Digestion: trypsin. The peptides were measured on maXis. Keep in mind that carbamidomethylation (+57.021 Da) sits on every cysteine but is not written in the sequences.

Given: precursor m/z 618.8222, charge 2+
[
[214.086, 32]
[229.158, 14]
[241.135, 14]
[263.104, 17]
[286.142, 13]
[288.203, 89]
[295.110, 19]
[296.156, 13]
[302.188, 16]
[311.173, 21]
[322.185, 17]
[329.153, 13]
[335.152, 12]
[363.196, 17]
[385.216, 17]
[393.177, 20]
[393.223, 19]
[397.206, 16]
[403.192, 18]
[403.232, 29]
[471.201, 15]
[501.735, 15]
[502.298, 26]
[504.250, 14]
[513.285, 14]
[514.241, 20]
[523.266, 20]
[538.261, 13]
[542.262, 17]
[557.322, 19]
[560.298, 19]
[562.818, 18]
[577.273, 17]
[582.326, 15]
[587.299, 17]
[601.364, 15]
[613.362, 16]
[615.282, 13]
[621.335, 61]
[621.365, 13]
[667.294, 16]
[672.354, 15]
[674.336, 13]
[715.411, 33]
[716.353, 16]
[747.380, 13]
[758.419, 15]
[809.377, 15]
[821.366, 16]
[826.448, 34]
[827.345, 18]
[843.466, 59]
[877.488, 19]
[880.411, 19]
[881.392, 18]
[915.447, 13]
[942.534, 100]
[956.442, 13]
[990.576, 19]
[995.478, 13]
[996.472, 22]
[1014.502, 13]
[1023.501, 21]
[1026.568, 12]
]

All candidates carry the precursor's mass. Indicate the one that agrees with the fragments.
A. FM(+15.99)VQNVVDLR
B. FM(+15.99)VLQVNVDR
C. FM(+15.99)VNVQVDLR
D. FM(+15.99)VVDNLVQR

Candidate A.

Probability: 99%
Fragment ions: y2 288.203, b2 295.110, y3-H2O 385.216, y3 403.232, y4 502.298, y5 601.364, y6 715.411, y7-NH3 826.448, y7 843.466, y8 942.534